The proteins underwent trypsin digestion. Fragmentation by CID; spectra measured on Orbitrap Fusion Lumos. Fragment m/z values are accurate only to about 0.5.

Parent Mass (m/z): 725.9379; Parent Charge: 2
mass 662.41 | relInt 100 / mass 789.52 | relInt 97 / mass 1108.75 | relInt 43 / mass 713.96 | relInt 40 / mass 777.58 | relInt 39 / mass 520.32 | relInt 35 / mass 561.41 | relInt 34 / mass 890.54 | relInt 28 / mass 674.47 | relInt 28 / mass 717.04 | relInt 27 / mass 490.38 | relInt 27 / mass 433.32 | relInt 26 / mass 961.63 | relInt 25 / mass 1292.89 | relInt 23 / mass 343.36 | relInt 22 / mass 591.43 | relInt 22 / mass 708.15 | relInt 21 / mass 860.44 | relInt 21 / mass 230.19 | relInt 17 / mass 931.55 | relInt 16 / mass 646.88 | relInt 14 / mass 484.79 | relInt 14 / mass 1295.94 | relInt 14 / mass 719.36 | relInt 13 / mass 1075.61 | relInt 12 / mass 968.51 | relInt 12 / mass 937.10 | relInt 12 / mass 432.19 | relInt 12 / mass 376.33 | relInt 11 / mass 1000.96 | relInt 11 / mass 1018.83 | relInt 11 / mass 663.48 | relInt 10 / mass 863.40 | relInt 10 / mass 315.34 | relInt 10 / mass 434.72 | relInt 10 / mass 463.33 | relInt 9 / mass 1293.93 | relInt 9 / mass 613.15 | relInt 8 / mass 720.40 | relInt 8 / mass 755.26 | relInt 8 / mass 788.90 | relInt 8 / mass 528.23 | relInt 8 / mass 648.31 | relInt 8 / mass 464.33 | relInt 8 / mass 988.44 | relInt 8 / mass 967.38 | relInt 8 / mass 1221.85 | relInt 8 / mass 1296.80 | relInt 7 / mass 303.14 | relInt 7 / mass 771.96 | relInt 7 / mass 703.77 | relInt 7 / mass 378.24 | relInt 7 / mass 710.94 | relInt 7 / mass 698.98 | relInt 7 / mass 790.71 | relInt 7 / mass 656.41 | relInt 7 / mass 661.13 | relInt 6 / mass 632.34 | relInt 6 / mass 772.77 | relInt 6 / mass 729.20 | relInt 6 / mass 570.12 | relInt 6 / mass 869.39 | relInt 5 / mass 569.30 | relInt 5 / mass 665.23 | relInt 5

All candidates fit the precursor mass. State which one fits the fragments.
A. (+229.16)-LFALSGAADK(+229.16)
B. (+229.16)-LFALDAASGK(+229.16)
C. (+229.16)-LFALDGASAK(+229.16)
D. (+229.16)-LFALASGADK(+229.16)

B - (+229.16)-LFALDAASGK(+229.16).

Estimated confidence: firm, 99%
Fragment ions:
| m/z | ion |
|---|---|
| 315.34 | a1 |
| 343.36 | b1 |
| 376.33 | y1 |
| 433.32 | y2 |
| 490.38 | b2 |
| 520.32 | y3 |
| 561.41 | b3 |
| 591.43 | y4 |
| 656.41 | b4-H2O |
| 662.41 | y5 |
| 663.48 | y5 M+1 |
| 674.47 | b4 |
| 717.04 | precursor-H2O^2+ |
| 777.58 | y6 |
| 789.52 | b5 |
| 790.71 | b5 M+1 |
| 860.44 | b6 |
| 890.54 | y7 |
| 931.55 | b7 |
| 961.63 | y8 |
| 1075.61 | b9 |
| 1108.75 | y9 |